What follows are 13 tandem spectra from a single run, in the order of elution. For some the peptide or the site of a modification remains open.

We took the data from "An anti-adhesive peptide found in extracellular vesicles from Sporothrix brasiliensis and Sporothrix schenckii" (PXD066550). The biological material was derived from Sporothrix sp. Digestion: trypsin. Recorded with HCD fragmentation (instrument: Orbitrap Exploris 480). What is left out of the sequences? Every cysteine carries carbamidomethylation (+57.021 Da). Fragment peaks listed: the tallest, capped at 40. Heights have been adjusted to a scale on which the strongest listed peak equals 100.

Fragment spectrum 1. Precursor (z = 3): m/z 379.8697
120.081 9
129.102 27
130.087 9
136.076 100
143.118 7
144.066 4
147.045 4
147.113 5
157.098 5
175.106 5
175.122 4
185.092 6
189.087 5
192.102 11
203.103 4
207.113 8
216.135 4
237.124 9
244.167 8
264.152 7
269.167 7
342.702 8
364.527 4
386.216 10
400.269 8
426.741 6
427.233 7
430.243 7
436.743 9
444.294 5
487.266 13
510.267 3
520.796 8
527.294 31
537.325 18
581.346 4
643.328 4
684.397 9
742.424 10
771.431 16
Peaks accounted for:
| m/z | ion |
|---|---|
| 120.08 | Imm-F |
| 129.10 | y1-H2O |
| 130.09 | y1-NH3 |
| 136.08 | Imm-Y |
| 147.11 | y1 |
| 185.09 | internal TT-H2O |
| 189.09 | internal TS |
| 203.10 | internal TT |
| 237.12 | a2 |
| 244.17 | y2 |
| 269.17 | y4^2+ |
| 342.70 | y5^2+ |
| 386.22 | y6^2+ |
| 400.27 | y3 |
| 436.74 | y7^2+ |
| 487.27 | y8^2+ |
| 537.33 | y4 |
| 684.40 | y5 |
| 771.43 | y6 |
Shortlist:
1. YTTSFHRPK via the M+1 peak - very high

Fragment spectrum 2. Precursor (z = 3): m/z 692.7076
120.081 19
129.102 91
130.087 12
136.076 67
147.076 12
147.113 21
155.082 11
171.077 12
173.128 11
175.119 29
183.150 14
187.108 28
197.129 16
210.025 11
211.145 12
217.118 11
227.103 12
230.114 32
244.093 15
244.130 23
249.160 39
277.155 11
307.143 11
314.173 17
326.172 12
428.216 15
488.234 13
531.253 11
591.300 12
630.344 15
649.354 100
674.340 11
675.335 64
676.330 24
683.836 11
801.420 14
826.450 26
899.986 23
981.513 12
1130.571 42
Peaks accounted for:
| m/z | ion |
|---|---|
| 129.10 | y1-H2O |
| 130.09 | y1-NH3 |
| 136.08 | Imm-Y |
| 147.11 | y1 |
| 249.16 | a2 |
| 277.16 | b2 |
| 428.22 | internal DQLA |
| 899.99 | y16^2+ |
| 981.51 | y17^2+ |
| 1130.57 | y10 |
Shortlist:
1. LYDQLAIKPDASQDEIKK via the M+1 peak - low

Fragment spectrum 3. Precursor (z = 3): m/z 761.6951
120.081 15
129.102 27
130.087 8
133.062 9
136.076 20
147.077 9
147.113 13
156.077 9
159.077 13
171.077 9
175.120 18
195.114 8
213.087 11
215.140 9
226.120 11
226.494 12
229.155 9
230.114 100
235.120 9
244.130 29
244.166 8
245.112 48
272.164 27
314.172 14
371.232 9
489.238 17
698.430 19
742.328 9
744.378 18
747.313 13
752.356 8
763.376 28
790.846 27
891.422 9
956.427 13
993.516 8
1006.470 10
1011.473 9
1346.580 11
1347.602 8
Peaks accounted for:
| m/z | ion |
|---|---|
| 136.08 | Imm-Y |
| 159.08 | b2 |
| 175.12 | y1 |
| 244.17 | a3 |
| 272.16 | b3 |
| 371.23 | b4 |
| 742.33 | y14^2+ |
| 790.85 | y15^2+ |
| 956.43 | y18^2+ |
| 993.52 | b10 |
| 1011.47 | y10 |
| 1346.58 | y13 |
Shortlist:
1. TGLVMSLPHGYDGQGPEHSSGR via the M+1 peak - high

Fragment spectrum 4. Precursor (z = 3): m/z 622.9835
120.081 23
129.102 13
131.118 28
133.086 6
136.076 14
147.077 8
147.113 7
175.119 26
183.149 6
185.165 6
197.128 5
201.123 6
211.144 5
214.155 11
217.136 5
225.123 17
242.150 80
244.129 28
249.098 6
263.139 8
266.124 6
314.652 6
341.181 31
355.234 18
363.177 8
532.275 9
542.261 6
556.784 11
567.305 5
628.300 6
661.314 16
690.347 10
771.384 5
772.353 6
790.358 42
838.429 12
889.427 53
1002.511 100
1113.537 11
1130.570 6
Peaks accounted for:
| m/z | ion |
|---|---|
| 175.12 | y1 |
| 661.31 | b13^2+ |
| 889.43 | y16-NH3^2+ |
Shortlist:
1. AMVVGASPVDEHQRDVR via the M+1 peak - very low

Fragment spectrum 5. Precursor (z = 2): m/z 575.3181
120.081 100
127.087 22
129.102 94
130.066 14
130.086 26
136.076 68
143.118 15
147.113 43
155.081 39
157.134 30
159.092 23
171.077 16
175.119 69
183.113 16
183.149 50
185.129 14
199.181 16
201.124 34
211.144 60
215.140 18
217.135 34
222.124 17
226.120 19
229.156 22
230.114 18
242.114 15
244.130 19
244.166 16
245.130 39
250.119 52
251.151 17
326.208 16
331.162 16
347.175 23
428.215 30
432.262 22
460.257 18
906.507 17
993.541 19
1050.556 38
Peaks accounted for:
| m/z | ion |
|---|---|
| 127.09 | a2 |
| 155.08 | b2 |
| 175.12 | y1 |
| 242.11 | b3 |
| 906.51 | y8 |
| 993.54 | y9 |
| 1050.56 | y10 |
Shortlist:
1. PGSSSMLISLR via the M+2 peak - low

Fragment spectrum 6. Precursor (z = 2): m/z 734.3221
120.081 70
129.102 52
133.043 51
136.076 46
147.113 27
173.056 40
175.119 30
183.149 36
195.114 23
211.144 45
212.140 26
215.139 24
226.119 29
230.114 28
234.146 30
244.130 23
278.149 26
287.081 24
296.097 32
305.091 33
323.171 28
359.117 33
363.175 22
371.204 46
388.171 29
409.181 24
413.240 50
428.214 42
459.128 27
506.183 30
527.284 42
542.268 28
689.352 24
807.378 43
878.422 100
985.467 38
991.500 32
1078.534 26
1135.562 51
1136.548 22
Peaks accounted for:
| m/z | ion |
|---|---|
| 129.10 | y1-H2O |
| 133.04 | Imm-C(cam) |
| 136.08 | Imm-Y |
| 147.11 | y1 |
| 173.06 | b1 |
| 234.15 | y2 |
| 305.09 | a2 |
| 371.20 | y3 |
| 459.13 | b4-H2O |
| 807.38 | y6 |
| 878.42 | y7 |
| 991.50 | y8 |
| 1078.53 | y9 |
| 1135.56 | y10 |
Shortlist:
1. (carb)-ECGSIACYLHSK - high

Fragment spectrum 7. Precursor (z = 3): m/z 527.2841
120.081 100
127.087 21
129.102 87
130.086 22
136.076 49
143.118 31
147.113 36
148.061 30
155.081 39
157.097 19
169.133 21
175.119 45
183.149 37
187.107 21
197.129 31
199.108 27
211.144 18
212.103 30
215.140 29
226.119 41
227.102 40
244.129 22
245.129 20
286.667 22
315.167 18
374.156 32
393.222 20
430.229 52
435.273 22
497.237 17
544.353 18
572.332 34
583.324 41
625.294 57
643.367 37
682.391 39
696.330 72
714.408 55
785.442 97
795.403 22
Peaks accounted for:
| m/z | ion |
|---|---|
| 120.08 | Imm-F |
| 175.12 | y1 |
| 187.11 | internal SV |
| 212.10 | a2 |
| 286.67 | y4^2+ |
| 315.17 | internal SVAG |
| 393.22 | y7^2+ |
| 435.27 | y3 |
| 497.24 | b5 |
| 572.33 | y4 |
| 583.32 | y12-NH3^2+ |
| 625.29 | b7 |
| 643.37 | y5 |
| 696.33 | b8 |
| 714.41 | y6 |
| 785.44 | y7 |
| 795.40 | b9 |
Shortlist:
1. QE(-h2o)ASVAGAVAAAHFIR - low
2. QEAS(-h2o)VAGAVAAAHFIR - very low
Localization is not certain.

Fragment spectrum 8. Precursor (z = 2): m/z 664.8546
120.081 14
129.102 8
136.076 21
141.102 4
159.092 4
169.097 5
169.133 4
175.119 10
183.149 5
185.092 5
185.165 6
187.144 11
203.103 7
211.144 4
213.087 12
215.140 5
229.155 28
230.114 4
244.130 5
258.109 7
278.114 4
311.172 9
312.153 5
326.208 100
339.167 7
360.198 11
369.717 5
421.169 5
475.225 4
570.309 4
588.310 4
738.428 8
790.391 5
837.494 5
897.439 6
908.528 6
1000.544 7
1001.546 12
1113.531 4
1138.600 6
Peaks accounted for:
| m/z | ion |
|---|---|
| 136.08 | Imm-Y |
| 175.12 | y1 |
| 230.11 | a2 |
| 258.11 | b2 |
| 369.72 | y6^2+ |
| 421.17 | b3 |
| 738.43 | y6 |
| 837.49 | y7 |
| 908.53 | y8 |
Shortlist:
1. (carb)-DVYAVHVDLVR - low

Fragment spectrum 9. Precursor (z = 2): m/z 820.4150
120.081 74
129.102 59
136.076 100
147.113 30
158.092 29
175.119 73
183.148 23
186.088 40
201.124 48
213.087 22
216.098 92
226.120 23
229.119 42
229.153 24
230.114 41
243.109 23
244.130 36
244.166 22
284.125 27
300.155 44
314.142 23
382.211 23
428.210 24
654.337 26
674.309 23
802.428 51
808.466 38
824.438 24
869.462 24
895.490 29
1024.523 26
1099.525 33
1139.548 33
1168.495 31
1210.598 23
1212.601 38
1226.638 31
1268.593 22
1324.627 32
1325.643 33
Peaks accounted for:
| m/z | ion |
|---|---|
| 129.10 | y1-H2O |
| 147.11 | y1 |
| 216.10 | a3 |
| 428.21 | b5 |
| 654.34 | y12-H2O^2+ |
| 808.47 | y8 |
| 1099.53 | y10 |
| 1212.60 | y11 |
Shortlist:
1. GAN(deam)ALLCMPAGPEPLK - low
2. GANALLCMPAGPEPLK via the M+1 peak - very low
Deamidation and a 13C precursor both add about 1 Da.

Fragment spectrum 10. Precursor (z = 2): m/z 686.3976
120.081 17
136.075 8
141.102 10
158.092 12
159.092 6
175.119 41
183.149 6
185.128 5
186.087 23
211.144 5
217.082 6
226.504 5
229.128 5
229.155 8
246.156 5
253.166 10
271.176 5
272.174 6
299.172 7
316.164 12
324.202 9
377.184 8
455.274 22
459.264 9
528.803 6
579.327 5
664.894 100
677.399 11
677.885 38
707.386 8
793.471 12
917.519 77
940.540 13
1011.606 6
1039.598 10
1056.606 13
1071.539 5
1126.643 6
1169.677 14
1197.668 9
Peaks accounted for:
| m/z | ion |
|---|---|
| 120.08 | Imm-F |
| 158.09 | a2 |
| 175.12 | y1 |
| 183.15 | internal PL-CO |
| 185.13 | internal AL |
| 186.09 | b2 |
| 211.14 | internal PL |
| 229.13 | y2-NH3 |
| 246.16 | y2 |
| 271.18 | a3 |
| 299.17 | b3 |
| 316.16 | y3-NH3 |
| 324.20 | b6-H2O^2+ |
| 455.27 | b4 |
| 459.26 | y8^2+ |
| 528.80 | y9-NH3^2+ |
| 579.33 | y5 |
| 677.40 | prec-H2O^2+ |
| 677.89 | prec-NH3^2+ |
| 707.39 | y6 |
| 793.47 | b7 |
| 917.52 | y8 |
| 940.54 | b8 |
| 1011.61 | a9 |
| 1039.60 | b9 |
| 1056.61 | y9-NH3 |
| 1126.64 | b10 |
| 1169.68 | y10-NH3 |
| 1197.67 | b11 |
Shortlist:
1. (carb)-AALRPLQFVSAR - high

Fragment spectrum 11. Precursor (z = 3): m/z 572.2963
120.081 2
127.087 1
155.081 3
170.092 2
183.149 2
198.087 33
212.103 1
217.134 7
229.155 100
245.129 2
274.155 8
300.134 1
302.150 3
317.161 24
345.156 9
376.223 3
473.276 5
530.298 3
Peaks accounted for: no assignments
Shortlist: unassigned

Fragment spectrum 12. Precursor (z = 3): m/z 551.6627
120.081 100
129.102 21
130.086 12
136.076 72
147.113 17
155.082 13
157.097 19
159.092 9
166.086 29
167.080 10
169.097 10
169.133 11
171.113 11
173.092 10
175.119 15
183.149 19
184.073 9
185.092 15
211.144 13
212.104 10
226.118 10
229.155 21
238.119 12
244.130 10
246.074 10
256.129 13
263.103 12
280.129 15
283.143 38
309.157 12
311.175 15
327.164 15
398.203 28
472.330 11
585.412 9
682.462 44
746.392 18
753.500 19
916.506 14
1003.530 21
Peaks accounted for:
| m/z | ion |
|---|---|
| 155.08 | b2-H2O |
| 173.09 | b2 |
| 175.12 | y1 |
| 226.12 | b3-H2O |
| 244.13 | b3 |
| 472.33 | y4 |
| 585.41 | y5 |
| 682.46 | y6 |
| 753.50 | y7 |
Shortlist:
1. ATASAVAASAVAPLLLAR - high

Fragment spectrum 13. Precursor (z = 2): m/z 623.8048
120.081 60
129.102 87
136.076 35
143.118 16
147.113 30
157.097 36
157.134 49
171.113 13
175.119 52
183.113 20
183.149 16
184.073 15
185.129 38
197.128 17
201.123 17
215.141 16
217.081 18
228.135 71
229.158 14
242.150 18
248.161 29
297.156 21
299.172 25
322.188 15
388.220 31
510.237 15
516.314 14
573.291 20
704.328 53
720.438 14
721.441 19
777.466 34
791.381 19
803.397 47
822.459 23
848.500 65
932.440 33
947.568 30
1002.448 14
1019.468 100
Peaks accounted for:
| m/z | ion |
|---|---|
| 120.08 | Imm-F |
| 175.12 | y1 |
| 228.14 | b2 |
| 297.16 | b3-H2O |
| 322.19 | y2 |
| 510.24 | y8^2+ |
| 573.29 | y4 |
| 704.33 | y5 |
| 803.40 | y6 |
| 932.44 | y7 |
| 1002.45 | y8-NH3 |
| 1019.47 | y8 |
Shortlist:
1. (carb)-AISEVMNHFR - low